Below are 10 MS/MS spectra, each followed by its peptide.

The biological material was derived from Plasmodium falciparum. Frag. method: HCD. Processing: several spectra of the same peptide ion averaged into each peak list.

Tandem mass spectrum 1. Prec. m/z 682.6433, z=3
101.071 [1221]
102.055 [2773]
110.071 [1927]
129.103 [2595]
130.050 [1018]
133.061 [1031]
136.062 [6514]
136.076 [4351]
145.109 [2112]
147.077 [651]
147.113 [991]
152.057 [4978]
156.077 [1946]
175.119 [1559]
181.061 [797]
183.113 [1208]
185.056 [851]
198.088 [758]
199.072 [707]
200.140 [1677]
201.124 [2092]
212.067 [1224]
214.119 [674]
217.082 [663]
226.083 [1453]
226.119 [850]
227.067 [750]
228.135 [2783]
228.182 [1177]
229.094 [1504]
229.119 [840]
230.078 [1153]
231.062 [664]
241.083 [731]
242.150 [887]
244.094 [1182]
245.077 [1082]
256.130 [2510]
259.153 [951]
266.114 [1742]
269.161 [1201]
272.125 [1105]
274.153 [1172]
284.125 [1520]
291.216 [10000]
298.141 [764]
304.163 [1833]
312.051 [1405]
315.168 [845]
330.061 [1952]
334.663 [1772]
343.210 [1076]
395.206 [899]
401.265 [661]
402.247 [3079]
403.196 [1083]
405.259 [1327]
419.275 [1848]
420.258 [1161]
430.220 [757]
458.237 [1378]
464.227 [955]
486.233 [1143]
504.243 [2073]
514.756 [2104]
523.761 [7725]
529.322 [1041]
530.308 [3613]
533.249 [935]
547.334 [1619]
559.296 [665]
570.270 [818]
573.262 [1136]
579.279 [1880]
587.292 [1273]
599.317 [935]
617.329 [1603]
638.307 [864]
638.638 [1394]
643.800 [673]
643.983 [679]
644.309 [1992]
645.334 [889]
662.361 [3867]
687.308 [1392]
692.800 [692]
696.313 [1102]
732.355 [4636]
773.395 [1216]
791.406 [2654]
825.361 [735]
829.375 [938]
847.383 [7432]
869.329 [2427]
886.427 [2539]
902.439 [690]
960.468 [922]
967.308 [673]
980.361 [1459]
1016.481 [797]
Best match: [+144.1021]-EETLDDIS[+79.9663]QEDQQK[+144.1021]
Chance of being right: 0.99
Not ruled out: none in contention
Mods: an iTRAQ 4-plex tag on the N-terminus, phosphorylation on S8 and an iTRAQ 4-plex tag on K14
Fragment matches: 101.071 -> imm(Q), 102.055 -> imm(E), 145.109 -> cleaved tag, 274.153 -> b1, 291.216 -> y1, 401.265 -> y2-H2O, 402.247 -> y2-NH3, 403.196 -> b2, 419.275 -> y2, 486.233 -> b3-H2O, 504.243 -> b3, 529.322 -> y3-H2O, 530.308 -> y3-NH3, 547.334 -> y3, 599.317 -> b4-H2O, 617.329 -> b4, 645.334 -> y4-NH3, 662.361 -> y4, 732.355 -> b5, 773.395 -> y5-H2O, 791.406 -> y5, 829.375 -> b6-H2O, 847.383 -> b6, 902.439 -> y6-NH3, 960.468 -> b7

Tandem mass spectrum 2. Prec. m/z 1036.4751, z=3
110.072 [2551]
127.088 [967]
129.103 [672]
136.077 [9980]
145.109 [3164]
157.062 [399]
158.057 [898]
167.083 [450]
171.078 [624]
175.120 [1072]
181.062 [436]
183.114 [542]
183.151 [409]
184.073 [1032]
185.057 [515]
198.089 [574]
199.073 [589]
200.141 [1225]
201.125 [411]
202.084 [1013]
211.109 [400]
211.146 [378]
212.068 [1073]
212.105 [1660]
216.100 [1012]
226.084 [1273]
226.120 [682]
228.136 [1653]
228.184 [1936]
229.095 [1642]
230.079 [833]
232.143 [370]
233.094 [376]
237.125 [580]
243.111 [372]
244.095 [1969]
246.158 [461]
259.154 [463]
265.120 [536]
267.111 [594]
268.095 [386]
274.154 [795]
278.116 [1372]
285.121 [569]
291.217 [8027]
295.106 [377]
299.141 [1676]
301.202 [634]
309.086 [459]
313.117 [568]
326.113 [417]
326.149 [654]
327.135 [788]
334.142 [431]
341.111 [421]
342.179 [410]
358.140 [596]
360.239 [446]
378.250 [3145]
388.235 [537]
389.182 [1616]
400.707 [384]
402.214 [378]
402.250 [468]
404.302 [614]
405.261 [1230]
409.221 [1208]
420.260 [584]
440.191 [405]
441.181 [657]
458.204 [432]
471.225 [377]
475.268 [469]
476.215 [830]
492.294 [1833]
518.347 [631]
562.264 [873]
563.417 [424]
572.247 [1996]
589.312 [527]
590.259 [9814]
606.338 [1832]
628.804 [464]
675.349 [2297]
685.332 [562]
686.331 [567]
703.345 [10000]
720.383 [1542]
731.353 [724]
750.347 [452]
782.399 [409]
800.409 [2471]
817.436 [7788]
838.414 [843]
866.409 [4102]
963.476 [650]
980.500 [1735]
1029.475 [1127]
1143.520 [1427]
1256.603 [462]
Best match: [+144.1021]-EDSNIYYNLNENSTYYYPNNNSK[+144.1021]
Chance of being right: 0.99
Not ruled out: none in contention
Mods: an iTRAQ 4-plex tag on the N-terminus and an iTRAQ 4-plex tag on K23
Fragment matches: 136.077 -> imm(Y), 145.109 -> cleaved tag, 184.073 -> internal-SN-H2O, 200.141 -> internal-NI-CO, 202.084 -> internal-SN, 212.105 -> internal-PN, 216.100 -> internal-NE-CO, 226.084 -> internal-NE-H2O, 228.136 -> internal-NI, 229.095 -> internal-NN, 237.125 -> internal-TY-CO, 244.095 -> internal-NE, 246.158 -> a1, 265.120 -> internal-TY, 274.154 -> b1, 278.116 -> internal-YN, 291.217 -> y1, 299.141 -> internal-YY-CO, 326.149 -> internal-PNN, 327.135 -> internal-YY, 342.179 -> internal-NLN, 358.140 -> internal-NEN, 360.239 -> y2-H2O, 378.250 -> y2, 389.182 -> b2, 400.707 -> y6-NH3²⁺, 409.221 -> y6²⁺, 440.191 -> internal-PNNN, 441.181 -> internal-YYN, 458.204 -> b3-H2O, 471.225 -> internal-NLNE, 475.268 -> y3-NH3, 476.215 -> b3, 492.294 -> y3, 562.264 -> a4, 572.247 -> b4-H2O, 589.312 -> y4-NH3, 590.259 -> b4, 606.338 -> y4, 675.349 -> a5, 685.332 -> b5-H2O, 703.345 -> b5, 720.383 -> y5, 800.409 -> y6-NH3, 817.436 -> y6, 838.414 -> a6, 866.409 -> b6, 963.476 -> y7-NH3, 980.500 -> y7, 1029.475 -> b7, 1143.520 -> b8, 1256.603 -> b9

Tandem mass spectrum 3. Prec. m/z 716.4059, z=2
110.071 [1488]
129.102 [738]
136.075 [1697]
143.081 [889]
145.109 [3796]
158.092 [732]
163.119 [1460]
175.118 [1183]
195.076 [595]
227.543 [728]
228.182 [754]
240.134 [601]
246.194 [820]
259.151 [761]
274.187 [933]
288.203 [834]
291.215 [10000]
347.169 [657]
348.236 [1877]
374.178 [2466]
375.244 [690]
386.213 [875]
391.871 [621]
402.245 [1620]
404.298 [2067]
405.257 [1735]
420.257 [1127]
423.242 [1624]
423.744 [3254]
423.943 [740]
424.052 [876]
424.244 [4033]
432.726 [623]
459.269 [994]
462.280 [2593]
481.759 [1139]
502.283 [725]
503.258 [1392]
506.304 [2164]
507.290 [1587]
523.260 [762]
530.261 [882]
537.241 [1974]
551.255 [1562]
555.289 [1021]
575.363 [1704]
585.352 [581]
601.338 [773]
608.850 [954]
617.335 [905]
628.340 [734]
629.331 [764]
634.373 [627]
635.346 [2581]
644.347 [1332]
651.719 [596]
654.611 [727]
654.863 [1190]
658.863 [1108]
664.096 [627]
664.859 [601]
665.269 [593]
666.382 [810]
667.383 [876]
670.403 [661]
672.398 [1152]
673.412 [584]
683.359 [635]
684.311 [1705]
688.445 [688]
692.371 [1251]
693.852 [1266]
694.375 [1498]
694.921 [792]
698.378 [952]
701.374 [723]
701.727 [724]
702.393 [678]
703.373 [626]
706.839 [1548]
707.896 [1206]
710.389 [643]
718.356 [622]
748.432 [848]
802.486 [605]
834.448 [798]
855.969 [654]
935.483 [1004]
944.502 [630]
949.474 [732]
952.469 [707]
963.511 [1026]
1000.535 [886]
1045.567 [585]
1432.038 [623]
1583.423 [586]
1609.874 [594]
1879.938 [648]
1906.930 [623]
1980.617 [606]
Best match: [+144.1021]-EINENLINGK[+144.1021]
Chance of being right: 0.99
Not ruled out: none in contention
Mods: an iTRAQ 4-plex tag on the N-terminus and an iTRAQ 4-plex tag on K10
Fragment matches: 145.109 -> cleaved tag, 274.187 -> y1-NH3, 291.215 -> y1, 348.236 -> y2, 462.280 -> y3, 575.363 -> y4, 688.445 -> y5, 707.896 -> parent-NH3²⁺, 802.486 -> y6, 1045.567 -> y8

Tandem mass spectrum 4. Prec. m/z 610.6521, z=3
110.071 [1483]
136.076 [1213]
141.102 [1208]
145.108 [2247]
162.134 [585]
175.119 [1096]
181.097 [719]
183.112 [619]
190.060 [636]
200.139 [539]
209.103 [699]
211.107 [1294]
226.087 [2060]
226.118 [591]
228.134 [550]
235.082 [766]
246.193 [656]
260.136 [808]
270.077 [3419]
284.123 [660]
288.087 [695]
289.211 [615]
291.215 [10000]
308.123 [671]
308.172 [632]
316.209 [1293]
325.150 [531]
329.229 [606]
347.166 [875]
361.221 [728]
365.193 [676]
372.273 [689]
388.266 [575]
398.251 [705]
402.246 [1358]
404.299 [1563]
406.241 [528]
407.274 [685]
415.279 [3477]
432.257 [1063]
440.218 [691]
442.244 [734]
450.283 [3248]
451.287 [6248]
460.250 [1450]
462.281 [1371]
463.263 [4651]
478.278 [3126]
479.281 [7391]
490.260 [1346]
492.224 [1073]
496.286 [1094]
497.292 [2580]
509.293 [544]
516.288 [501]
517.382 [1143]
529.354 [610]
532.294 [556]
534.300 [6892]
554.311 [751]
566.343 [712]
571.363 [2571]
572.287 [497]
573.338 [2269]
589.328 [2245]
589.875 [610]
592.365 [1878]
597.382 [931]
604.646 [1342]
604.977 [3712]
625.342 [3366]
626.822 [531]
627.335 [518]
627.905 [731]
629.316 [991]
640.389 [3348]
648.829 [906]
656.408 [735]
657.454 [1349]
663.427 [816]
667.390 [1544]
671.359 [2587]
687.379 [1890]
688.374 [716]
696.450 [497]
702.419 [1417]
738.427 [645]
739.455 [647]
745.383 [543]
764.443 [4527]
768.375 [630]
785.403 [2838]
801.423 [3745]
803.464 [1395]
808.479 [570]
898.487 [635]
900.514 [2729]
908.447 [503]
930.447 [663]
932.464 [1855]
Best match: [+144.1021]-DSILNNMINHAGDK[+144.1021]
Chance of being right: 0.99
Not ruled out: none in contention
Mods: an iTRAQ 4-plex tag on the N-terminus and an iTRAQ 4-plex tag on K14
Fragment matches: 110.071 -> imm(H), 145.108 -> cleaved tag, 260.136 -> b1, 291.215 -> y1, 347.166 -> b2, 365.193 -> internal-INH, 406.241 -> y2, 432.257 -> a3, 442.244 -> b3-H2O, 460.250 -> b3, 463.263 -> y3, 516.288 -> y4-H2O, 534.300 -> y4, 572.287 -> y9²⁺, 573.338 -> b4, 604.646 -> parent-H2O³⁺, 604.977 -> parent-NH3³⁺, 629.316 -> y10²⁺, 648.829 -> b10²⁺, 671.359 -> y5, 687.379 -> b5, 688.374 -> b5 iso1, 768.375 -> y6-NH3, 785.403 -> y6, 801.423 -> b6, 898.487 -> y7, 932.464 -> b7

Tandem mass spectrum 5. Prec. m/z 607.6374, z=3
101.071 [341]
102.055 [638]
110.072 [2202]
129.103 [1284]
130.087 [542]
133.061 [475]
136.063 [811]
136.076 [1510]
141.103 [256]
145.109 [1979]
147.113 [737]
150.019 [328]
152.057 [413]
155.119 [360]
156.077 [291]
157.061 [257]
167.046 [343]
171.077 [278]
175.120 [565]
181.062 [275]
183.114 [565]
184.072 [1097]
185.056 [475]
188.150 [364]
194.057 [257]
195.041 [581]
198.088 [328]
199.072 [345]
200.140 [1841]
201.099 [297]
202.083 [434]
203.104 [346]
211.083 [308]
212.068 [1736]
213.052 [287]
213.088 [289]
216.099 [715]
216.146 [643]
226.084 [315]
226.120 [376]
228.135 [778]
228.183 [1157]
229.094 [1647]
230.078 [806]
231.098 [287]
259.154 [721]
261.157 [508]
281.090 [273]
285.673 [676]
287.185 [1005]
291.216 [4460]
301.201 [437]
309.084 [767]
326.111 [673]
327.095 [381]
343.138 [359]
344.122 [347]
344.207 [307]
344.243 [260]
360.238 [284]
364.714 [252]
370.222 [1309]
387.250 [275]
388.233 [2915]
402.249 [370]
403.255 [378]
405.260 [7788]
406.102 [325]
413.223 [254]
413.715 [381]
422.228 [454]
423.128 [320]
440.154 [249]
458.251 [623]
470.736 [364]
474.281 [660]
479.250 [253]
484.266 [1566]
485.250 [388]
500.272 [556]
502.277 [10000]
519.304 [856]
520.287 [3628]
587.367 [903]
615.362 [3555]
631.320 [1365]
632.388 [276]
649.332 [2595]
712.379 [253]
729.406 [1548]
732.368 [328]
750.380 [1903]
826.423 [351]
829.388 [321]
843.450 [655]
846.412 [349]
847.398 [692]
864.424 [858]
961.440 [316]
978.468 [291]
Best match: [+144.1021]-AATNINNNNTEDNK[+144.1021]
Chance of being right: 0.99
Not ruled out: none in contention
Mods: an iTRAQ 4-plex tag on the N-terminus and an iTRAQ 4-plex tag on K14
Fragment matches: 102.055 -> imm(E), 145.109 -> cleaved tag, 188.150 -> a1, 198.088 -> internal-TN-H2O, 200.140 -> internal-NI-CO, 201.099 -> internal-NN-CO, 202.083 -> internal-DN-CO, 203.104 -> internal-TE-CO, 213.088 -> internal-TE-H2O, 216.099 -> internal-TN, 216.146 -> b1, 228.135 -> internal-NI, 229.094 -> internal-NN, 230.078 -> internal-DN, 231.098 -> internal-TE, 287.185 -> b2, 291.216 -> y1, 343.138 -> internal-NNN, 360.238 -> a3, 370.222 -> b3-H2O, 387.250 -> y2-H2O, 388.233 -> b3, 405.260 -> y2, 474.281 -> a4, 484.266 -> b4-H2O, 485.250 -> b4-NH3, 502.277 -> b4, 520.287 -> y3, 587.367 -> a5, 615.362 -> b5, 631.320 -> y4-H2O, 649.332 -> y4, 712.379 -> b6-NH3, 729.406 -> b6, 732.368 -> y5-H2O, 750.380 -> y5, 826.423 -> b7-NH3, 843.450 -> b7, 846.412 -> y6-H2O, 847.398 -> y6-NH3, 864.424 -> y6, 961.440 -> y7-NH3, 978.468 -> y7

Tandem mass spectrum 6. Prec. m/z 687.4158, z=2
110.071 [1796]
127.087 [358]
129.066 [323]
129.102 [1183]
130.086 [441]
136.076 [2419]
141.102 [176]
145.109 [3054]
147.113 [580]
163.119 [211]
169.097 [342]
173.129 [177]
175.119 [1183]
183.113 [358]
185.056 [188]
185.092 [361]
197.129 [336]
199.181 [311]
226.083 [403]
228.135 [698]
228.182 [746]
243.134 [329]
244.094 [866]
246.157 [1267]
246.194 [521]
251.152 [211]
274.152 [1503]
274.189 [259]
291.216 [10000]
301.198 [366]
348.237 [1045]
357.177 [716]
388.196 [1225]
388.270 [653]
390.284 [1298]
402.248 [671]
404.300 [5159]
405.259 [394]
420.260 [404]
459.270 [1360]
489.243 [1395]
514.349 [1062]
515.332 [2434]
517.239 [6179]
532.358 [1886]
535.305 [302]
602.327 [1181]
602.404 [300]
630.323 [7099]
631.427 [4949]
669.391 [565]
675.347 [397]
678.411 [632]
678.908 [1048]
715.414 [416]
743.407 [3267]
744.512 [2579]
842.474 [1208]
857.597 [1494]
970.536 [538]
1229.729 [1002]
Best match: [+144.1021]-ENELIVQLK[+144.1021]
Chance of being right: 0.99
Not ruled out: none in contention
Mods: an iTRAQ 4-plex tag on the N-terminus and an iTRAQ 4-plex tag on K9
Fragment matches: 145.109 -> cleaved tag, 226.083 -> internal-NE-H2O, 228.135 -> internal-VQ, 243.134 -> internal-EL, 244.094 -> internal-NE, 246.157 -> a1, 274.152 -> b1, 274.189 -> y1-NH3, 291.216 -> y1, 357.177 -> internal-NEL, 388.196 -> b2, 404.300 -> y2, 489.243 -> a3, 514.349 -> y3-H2O, 515.332 -> y3-NH3, 517.239 -> b3, 532.358 -> y3, 602.327 -> a4, 630.323 -> b4, 631.427 -> y4, 678.411 -> parent-H2O²⁺, 678.908 -> parent-NH3²⁺, 715.414 -> a5, 743.407 -> b5, 744.512 -> y5, 842.474 -> b6, 857.597 -> y6, 970.536 -> b7

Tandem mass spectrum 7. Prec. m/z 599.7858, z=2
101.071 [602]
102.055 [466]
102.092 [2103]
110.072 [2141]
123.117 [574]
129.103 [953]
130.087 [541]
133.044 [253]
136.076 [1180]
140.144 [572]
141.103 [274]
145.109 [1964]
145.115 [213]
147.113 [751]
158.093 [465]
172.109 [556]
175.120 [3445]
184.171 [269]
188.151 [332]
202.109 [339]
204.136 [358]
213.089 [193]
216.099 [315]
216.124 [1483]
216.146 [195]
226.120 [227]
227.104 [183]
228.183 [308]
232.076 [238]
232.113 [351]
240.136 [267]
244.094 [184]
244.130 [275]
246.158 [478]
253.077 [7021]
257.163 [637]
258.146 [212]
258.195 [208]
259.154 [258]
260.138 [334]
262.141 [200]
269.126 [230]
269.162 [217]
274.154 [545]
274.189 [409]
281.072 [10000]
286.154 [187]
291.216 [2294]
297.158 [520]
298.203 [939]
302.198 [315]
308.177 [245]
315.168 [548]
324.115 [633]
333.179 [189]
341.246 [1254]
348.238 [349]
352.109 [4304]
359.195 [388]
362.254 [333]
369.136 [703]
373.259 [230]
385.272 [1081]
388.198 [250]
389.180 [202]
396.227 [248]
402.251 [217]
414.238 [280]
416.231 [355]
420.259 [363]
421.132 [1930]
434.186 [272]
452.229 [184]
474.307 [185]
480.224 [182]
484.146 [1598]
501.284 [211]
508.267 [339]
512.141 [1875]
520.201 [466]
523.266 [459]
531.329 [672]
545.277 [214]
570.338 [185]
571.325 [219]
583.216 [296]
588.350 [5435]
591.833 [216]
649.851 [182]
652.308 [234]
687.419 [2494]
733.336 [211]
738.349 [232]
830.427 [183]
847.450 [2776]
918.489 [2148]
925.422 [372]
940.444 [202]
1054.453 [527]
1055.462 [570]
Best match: [+144.1021]-EC[+57.0215]LEGYQR
Chance of being right: 0.90
Not ruled out: none in contention
Mods: an iTRAQ 4-plex tag on the N-terminus and carbamidomethylation on C2
Fragment matches: 101.071 -> imm(Q), 102.055 -> imm(E), 133.044 -> imm(C(cam)), 136.076 -> imm(Y), 145.109 -> cleaved tag, 158.093 -> y1-NH3, 175.120 -> y1, 246.158 -> a1, 274.154 -> b1, 286.154 -> y2-NH3, 434.186 -> b2, 523.266 -> y4, 652.308 -> y5, 733.336 -> b5, 925.422 -> y7

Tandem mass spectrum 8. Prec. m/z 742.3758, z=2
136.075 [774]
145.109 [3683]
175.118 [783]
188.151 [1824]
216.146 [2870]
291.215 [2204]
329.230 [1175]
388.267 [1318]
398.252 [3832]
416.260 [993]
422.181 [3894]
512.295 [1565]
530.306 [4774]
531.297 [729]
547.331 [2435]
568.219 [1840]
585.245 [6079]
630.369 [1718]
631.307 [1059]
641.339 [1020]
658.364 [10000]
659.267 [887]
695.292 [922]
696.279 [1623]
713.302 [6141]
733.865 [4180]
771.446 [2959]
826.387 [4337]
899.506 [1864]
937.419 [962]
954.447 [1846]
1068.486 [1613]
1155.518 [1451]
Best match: [+144.1021]-ALSNQIQYSC[+57.0215]R
Chance of being right: 0.99
Not ruled out: none in contention
Mods: an iTRAQ 4-plex tag on the N-terminus and carbamidomethylation on C10
Fragment matches: 136.075 -> imm(Y), 145.109 -> cleaved tag, 175.118 -> y1, 188.151 -> a1, 216.146 -> b1, 329.230 -> b2, 388.267 -> a3, 398.252 -> b3-H2O, 416.260 -> b3, 422.181 -> y3, 512.295 -> b4-H2O, 530.306 -> b4, 568.219 -> y4-NH3, 585.245 -> y4, 630.369 -> a5, 641.339 -> b5-NH3, 658.364 -> b5, 695.292 -> y5-H2O, 696.279 -> y5-NH3, 713.302 -> y5, 733.865 -> parent-NH3²⁺, 771.446 -> b6, 826.387 -> y6, 899.506 -> b7, 937.419 -> y7-NH3, 954.447 -> y7, 1068.486 -> y8, 1155.518 -> y9

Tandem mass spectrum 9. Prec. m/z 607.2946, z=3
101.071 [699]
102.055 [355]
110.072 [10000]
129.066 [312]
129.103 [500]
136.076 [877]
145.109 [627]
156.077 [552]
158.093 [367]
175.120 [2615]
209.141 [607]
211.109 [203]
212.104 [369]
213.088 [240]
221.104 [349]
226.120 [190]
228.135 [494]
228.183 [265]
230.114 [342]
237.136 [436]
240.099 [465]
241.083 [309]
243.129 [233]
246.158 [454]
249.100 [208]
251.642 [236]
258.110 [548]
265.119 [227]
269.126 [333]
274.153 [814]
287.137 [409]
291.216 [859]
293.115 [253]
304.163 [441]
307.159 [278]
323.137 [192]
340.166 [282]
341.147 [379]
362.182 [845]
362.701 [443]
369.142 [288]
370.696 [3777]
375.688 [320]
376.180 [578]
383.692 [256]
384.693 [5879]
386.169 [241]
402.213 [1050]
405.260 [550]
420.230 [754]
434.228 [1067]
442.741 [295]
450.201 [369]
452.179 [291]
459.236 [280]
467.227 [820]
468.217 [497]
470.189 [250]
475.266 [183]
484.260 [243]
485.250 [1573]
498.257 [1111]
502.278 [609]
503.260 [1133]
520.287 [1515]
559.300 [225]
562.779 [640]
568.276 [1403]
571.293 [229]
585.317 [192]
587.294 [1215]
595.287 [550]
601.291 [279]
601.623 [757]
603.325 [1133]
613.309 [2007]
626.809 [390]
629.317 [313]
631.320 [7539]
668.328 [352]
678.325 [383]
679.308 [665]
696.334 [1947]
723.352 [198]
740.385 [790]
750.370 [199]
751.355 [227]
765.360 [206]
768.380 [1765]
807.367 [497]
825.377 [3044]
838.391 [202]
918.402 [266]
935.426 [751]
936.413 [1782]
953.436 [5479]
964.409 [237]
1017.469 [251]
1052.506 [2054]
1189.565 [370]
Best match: [+144.1021]-EQTQHVQEQTYER
Chance of being right: 0.99
Not ruled out: none in contention
Mods: an iTRAQ 4-plex tag on the N-terminus
Fragment matches: 101.071 -> imm(Q), 102.055 -> imm(E), 110.072 -> imm(H), 136.076 -> imm(Y), 145.109 -> cleaved tag, 158.093 -> y1-NH3, 175.120 -> y1, 209.141 -> internal-HV-CO, 212.104 -> internal-QT-H2O, 228.135 -> internal-VQ, 230.114 -> internal-QT, 237.136 -> internal-HV, 240.099 -> internal-QE-H2O, 246.158 -> a1, 258.110 -> internal-QE, 265.119 -> internal-TY, 274.153 -> b1, 287.137 -> y2-NH3, 293.115 -> internal-YE, 304.163 -> y2, 375.688 -> b5-H2O²⁺, 376.180 -> b5-NH3²⁺, 384.693 -> b5²⁺, 386.169 -> internal-QEQ, 402.213 -> b2, 434.228 -> b6²⁺, 450.201 -> y3-NH3, 467.227 -> y3, 468.217 -> y7-H2O²⁺, 475.266 -> a3, 485.250 -> b3-H2O, 498.257 -> b7²⁺, 503.260 -> b3, 562.779 -> b8²⁺, 568.276 -> y4, 595.287 -> y9²⁺, 601.291 -> parent-H2O³⁺, 601.623 -> parent-NH3³⁺, 603.325 -> a4, 613.309 -> b4-H2O, 626.809 -> b9²⁺, 631.320 -> b4, 668.328 -> b10-H2O²⁺, 678.325 -> y5-H2O, 679.308 -> y5-NH3, 696.334 -> y5, 740.385 -> a5, 750.370 -> b5-H2O, 751.355 -> b5-NH3, 765.360 -> y12-NH3²⁺, 768.380 -> b5, 807.367 -> y6-H2O, 825.377 -> y6, 935.426 -> y7-H2O, 936.413 -> y7-NH3, 953.436 -> y7, 1052.506 -> y8, 1189.565 -> y9

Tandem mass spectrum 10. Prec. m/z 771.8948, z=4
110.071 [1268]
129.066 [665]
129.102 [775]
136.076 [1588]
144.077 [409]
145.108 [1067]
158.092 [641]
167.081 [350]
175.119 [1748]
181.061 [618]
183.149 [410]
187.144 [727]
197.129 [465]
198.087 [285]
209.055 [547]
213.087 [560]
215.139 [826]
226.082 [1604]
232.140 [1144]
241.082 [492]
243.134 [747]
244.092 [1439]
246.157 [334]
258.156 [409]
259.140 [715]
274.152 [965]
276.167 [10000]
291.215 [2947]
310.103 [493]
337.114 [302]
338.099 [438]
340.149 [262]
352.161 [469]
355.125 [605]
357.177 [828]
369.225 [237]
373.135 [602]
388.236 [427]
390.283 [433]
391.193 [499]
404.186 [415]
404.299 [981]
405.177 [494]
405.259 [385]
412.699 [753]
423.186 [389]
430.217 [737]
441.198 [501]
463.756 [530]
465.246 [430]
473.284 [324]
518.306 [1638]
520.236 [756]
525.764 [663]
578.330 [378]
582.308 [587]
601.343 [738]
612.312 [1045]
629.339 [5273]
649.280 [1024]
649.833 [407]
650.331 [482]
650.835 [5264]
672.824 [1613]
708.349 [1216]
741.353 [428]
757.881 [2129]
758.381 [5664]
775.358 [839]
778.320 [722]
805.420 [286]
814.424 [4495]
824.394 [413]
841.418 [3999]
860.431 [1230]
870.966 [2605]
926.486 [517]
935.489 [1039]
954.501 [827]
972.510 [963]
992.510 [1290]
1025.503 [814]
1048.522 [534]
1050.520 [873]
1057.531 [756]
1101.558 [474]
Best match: [+144.1021]-ELNQETLENEIIVDHIK[+144.1021]EEEDTR
Chance of being right: 0.99
Not ruled out: none in contention
Mods: an iTRAQ 4-plex tag on the N-terminus and an iTRAQ 4-plex tag on K17
Fragment matches: 110.071 -> imm(H), 145.108 -> cleaved tag, 158.092 -> y1-NH3, 175.119 -> y1, 187.144 -> internal-TL-CO, 197.129 -> internal-TL-H2O, 215.139 -> internal-TL, 226.082 -> internal-EN-H2O, 243.134 -> internal-LE, 244.092 -> internal-EN, 246.157 -> a1, 258.156 -> y2-H2O, 259.140 -> y2-NH3, 274.152 -> b1, 276.167 -> y2, 352.161 -> internal-VDH, 355.125 -> internal-ENE-H2O, 357.177 -> internal-LEN, 369.225 -> b2-H2O, 373.135 -> internal-ENE, 391.193 -> y3, 465.246 -> internal-IVDH, 473.284 -> a3, 520.236 -> y4, 525.764 -> y7²⁺, 582.308 -> y8²⁺, 601.343 -> a4, 612.312 -> b4-NH3, 629.339 -> b4, 649.280 -> y5, 650.835 -> y9²⁺, 708.349 -> y10²⁺, 741.353 -> b5-NH3, 757.881 -> y11²⁺, 758.381 -> b5, 778.320 -> y6, 805.420 -> y12-H2O²⁺, 814.424 -> y12²⁺, 841.418 -> b6-H2O, 870.966 -> y13²⁺, 926.486 -> y14-H2O²⁺, 935.489 -> y14²⁺, 954.501 -> b7-H2O, 972.510 -> b7, 992.510 -> y15²⁺, 1048.522 -> y16-NH3²⁺, 1050.520 -> y7, 1101.558 -> b8